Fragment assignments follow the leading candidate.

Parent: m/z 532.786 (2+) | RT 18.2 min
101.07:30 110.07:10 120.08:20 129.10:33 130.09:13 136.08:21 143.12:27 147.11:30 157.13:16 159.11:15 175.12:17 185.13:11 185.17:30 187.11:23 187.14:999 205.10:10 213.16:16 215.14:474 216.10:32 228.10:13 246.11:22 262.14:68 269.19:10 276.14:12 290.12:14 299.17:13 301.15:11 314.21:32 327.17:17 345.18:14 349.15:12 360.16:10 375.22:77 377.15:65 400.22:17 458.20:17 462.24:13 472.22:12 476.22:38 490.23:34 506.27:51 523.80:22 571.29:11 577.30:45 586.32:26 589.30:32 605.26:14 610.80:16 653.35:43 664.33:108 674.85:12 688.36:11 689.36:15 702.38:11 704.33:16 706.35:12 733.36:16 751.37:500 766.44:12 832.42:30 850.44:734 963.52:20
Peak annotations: y1-H2O = 129.10; y1-NH3 = 130.09; y1 = 147.11; internal VS-CO = 159.11; internal LV-CO = 185.17; internal VS = 187.11; a2 = 187.14; internal LV = 213.16; b2 = 215.14; internal SSA-H2O = 228.10; internal SSA = 246.11; y2 = 262.14; internal SAM = 290.12; b3 = 314.21; internal VSSA = 345.18; internal MID = 360.16; y3 = 375.22; internal SSAM = 377.15; y4 = 506.27; y5 = 577.30; y6 = 664.33; y7-H2O = 733.36; y7 = 751.37; y8-H2O = 832.42; y8 = 850.44; y9 = 963.52
Best candidate: TLVSSAMIDK 99%
Formula: C45H81N11O16S | Calculated monoisotopic mass: 1063.5583 Da | Matched intensity: 84% | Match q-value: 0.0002 | Source protein: Phosphoglucomutase (VC_2095, Q9KQA5) | Protein positions: 348-357 | Organism: Vibrio cholerae | Precursor neutral mass: 1063.557 Da

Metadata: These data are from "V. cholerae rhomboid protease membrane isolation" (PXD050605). The origin of the sample is Vibrio cholerae O1 biovar El Tor str. N16961. Membrane fractions of Vibrio cholerae wild type, a glpG deletion mutant and an rssP insertion mutant were compared by label-free proteomics. The aim was to find proteins that need the rhomboid proteases GlpG or RssP for membrane localization. The protein sample was treated with trypsin for digestion. The experiment used Orbitrap Fusion Lumos as its mass spectrometer.